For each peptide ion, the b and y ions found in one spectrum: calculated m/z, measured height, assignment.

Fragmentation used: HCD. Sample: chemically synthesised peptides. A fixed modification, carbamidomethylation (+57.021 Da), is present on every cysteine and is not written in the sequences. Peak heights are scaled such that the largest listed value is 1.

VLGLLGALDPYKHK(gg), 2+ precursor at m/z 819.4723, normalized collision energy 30
213.160:0.21 <b2>,261.156:0.18 <y1>,270.181:0.63 <b3>
383.265:0.43 <b4>,398.215:0.38 <y2>,496.349:0.12 <b5>
526.310:0.11 <y3>,571.801:0.12 <y9^2>,624.408:0.08 <b7>
628.343:0.18 <y10^2>,684.885:0.12 <y11^2>,713.396:0.32 <y12^2>
769.938:0.12 <y13^2>,786.426:1.00 <y5>,852.519:0.09 <b9>
901.453:0.32 <y6>,1014.537:0.21 <y7>,1085.574:0.17 <y8>
1142.595:0.90 <y9>,1255.679:0.39 <y10>,1425.785:0.11 <y12>

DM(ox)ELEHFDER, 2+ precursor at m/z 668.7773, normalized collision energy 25
175.119:0.14 <y1>,263.070:0.17 <b2>,304.162:1.00 <y2>
352.162:0.02 <y5^2>,392.112:0.28 <b3>,416.683:0.01 <y6^2>
419.188:0.10 <y3>,473.225:0.07 <y7^2>,505.196:0.11 <b4>
537.746:0.14 <y8^2>,566.257:0.18 <y4>,611.264:0.30 <y9^2>
634.239:0.07 <b5>,703.316:0.39 <y5>,771.298:0.09 <b6>
832.358:0.36 <y6>,918.366:0.04 <b7>,945.442:0.19 <y7>
1033.393:0.38 <b8>,1074.485:0.15 <y8>,1162.436:0.04 <b9>

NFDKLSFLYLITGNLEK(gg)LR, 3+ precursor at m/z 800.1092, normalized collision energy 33
175.119:0.08 <y1>,262.119:0.05 <b2>,288.203:0.05 <y2>
377.146:0.02 <b3>,483.258:0.07 <b8^2>,505.241:0.02 <b4>
522.793:0.05 <y8^2>,530.341:0.10 <y3>,564.790:0.13 <b9^2>
579.336:0.03 <y9^2>,618.325:0.07 <b5>,621.332:0.02 <b10^2>
659.383:0.26 <y4>,705.357:0.03 <b6>,728.398:0.02 <b12^2>
772.468:0.12 <y5>,852.425:0.15 <b7>,870.472:0.03 <b15^2>
886.510:0.17 <y6>,943.532:0.67 <y7>,965.509:0.35 <b8>
1044.580:1.00 <y8>,1128.572:0.43 <b9>,1157.664:0.41 <y9>
1241.656:0.19 <b10>,1270.748:0.10 <y10>,1354.741:0.03 <b11>
1433.811:0.04 <y11>

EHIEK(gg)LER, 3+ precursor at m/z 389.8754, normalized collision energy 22
175.119:0.27 <y1>,209.126:0.06 <y3^2>,267.109:0.38 <b2>
304.162:0.86 <y2>,330.195:0.23 <y4^2>,376.190:0.17 <b5^2>
380.193:0.18 <b3>,394.717:0.12 <y5^2>,417.246:1.00 <y3>
432.732:0.06 <b6^2>,451.259:0.33 <y6^2>,509.235:0.14 <b4>
519.788:0.10 <y7^2>,659.383:0.10 <y4>

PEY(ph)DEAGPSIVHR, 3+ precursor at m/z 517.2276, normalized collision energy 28
156.593:0.02 <y2^2>,175.119:0.22 <y1>,206.127:0.08 <y3^2>
227.103:0.09 <b2>,262.669:0.06 <y4^2>,312.178:0.24 <y2>
354.711:1.00 <y6^2>,383.222:0.46 <y7^2>,411.246:0.75 <y3>
418.741:0.03 <y8^2>,470.132:0.17 <b3>,524.330:0.49 <y4>
585.159:0.38 <b4>,611.362:0.84 <y5>,662.290:0.15 <y11^2>
708.415:0.48 <y6>,714.202:0.76 <b5>,765.437:0.23 <y7>
785.239:0.23 <b6>,836.474:0.03 <y8>,842.260:0.41 <b7>
1026.345:0.06 <b9>

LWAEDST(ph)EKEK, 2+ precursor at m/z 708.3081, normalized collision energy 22
147.113:0.05 <y1>,276.155:0.04 <y2>,300.171:0.68 <b2>
371.208:0.19 <b3>,404.250:0.07 <y3>,500.250:0.10 <b4>
533.293:0.08 <y4>,558.726:0.22 <y9^2>,615.277:0.11 <b5>
651.766:0.36 <y10^2>,702.309:0.04 <b6>,714.307:0.03 <y5>
801.339:0.13 <y6>,916.366:0.17 <y7>,1012.366:0.03 <b8>
1045.409:0.24 <y8>,1116.446:1.00 <y9>,1269.504:0.06 <b10>

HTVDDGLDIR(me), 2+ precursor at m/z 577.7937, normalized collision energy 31
189.135:0.08 <y1>,239.114:0.38 <b2>,302.219:1.00 <y2>
338.182:0.03 <b3>,417.246:0.02 <y3>,453.209:0.04 <b4>
568.236:0.05 <b5>,587.351:0.16 <y5>,625.258:0.01 <b6>
702.378:0.11 <y6>,738.342:0.02 <b7>,817.405:0.17 <y7>
853.369:0.20 <b8>,916.473:0.39 <y8>,1017.521:0.31 <y9>

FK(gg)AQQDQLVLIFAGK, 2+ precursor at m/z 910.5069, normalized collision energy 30
147.113:0.07 <y1>,204.134:0.35 <y2>,275.171:0.43 <y3>
390.214:0.47 <b2>,422.240:1.00 <y4>,461.251:0.32 <b3>
480.730:0.03 <b7^2>,535.324:0.36 <y5>,537.272:0.07 <b8^2>
586.807:0.13 <b9^2>,589.309:0.13 <b4>,643.349:0.11 <b10^2>
648.408:0.52 <y6>,699.891:0.04 <b11^2>,717.368:0.07 <b5>
747.476:0.21 <y7>,832.395:0.06 <b6>,836.973:0.15 <y14^2>
837.454:0.09 <b14^2>,860.560:0.12 <y8>,960.453:0.07 <b7>
988.619:0.12 <y9>,1073.537:0.12 <b8>,1103.646:0.30 <y10>
1172.606:0.20 <b9>,1231.704:0.29 <y11>,1285.690:0.15 <b10>
1359.763:0.21 <y12>,1398.774:0.15 <b11>,1430.800:0.67 <y13>
1545.842:0.04 <b12>

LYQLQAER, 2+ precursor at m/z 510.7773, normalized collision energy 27
175.119:0.06 <y1>,277.155:0.19 <b2>,304.162:0.05 <y2>
372.704:0.07 <y6^2>,375.199:0.16 <y3>,405.213:0.17 <b3>
454.235:0.10 <y7^2>,503.257:0.28 <y4>,518.297:0.02 <b4>
616.341:0.54 <y5>,744.400:1.00 <y6>,907.463:0.23 <y7>

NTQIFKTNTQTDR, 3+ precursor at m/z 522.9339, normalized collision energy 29
175.119:0.24 <y1>,216.098:0.46 <b2>,260.130:0.02 <y4^2>
290.146:0.04 <y2>,310.654:0.06 <y5^2>,344.156:0.17 <b3>
391.194:0.30 <y3>,457.241:0.07 <b4>,482.246:0.51 <y8^2>
519.252:0.21 <y4>,524.775:0.01 <b9^2>,555.781:1.00 <y9^2>
604.309:0.06 <b5>,612.323:0.90 <y10^2>,620.300:0.18 <y5>
676.352:0.61 <y11^2>,726.876:0.07 <y12^2>,734.343:0.15 <y6>
833.452:0.02 <b7>,835.390:0.34 <y7>,963.485:0.10 <y8>
1110.554:0.11 <y9>

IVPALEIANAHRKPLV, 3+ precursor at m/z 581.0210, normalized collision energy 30
213.160:0.20 <b2>,328.223:0.07 <y3>,456.318:0.03 <y4>
503.301:0.05 <y9^2>,559.843:0.08 <y10^2>,612.419:0.03 <y5>
624.365:0.13 <y11^2>,680.907:0.38 <y12^2>,716.425:0.28 <y13^2>
749.478:0.03 <y6>,755.946:0.03 <b14^2>,764.952:1.00 <y14^2>
934.558:0.02 <y8>,1005.595:0.03 <y9>

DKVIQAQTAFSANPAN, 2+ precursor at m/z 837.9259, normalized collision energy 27
133.061:0.03 <y1>,204.098:0.05 <y2>,244.129:0.03 <b2>
301.151:1.00 <y3>,343.198:0.05 <b3>,415.194:0.16 <y4>
456.282:0.11 <b4>,573.263:0.06 <y6>,655.377:0.04 <b6>
687.854:0.06 <b13^2>,720.331:0.07 <y7>,736.381:0.05 <b14^2>
783.436:0.05 <b7>,791.368:0.06 <y8>,884.484:0.05 <b8>
955.521:0.09 <b9>,1091.512:0.03 <y11>,1102.589:0.12 <b10>
1260.658:0.07 <b12>,1374.701:0.34 <b13>

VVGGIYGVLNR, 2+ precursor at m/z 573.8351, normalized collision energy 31
175.119:0.03 <y1>,199.144:0.30 <b2>,256.166:0.05 <b3>
289.162:0.03 <y2>,313.187:0.11 <b4>,361.203:0.02 <y6^2>
402.246:0.08 <y3>,426.271:0.04 <b5>,501.314:0.04 <y4>
524.301:0.02 <y10^2>,558.336:0.28 <y5>,589.334:0.01 <b6>
646.356:0.01 <b7>,721.399:0.55 <y6>,834.483:0.06 <y7>
891.505:0.09 <y8>,948.526:1.00 <y9>,1047.595:0.06 <y10>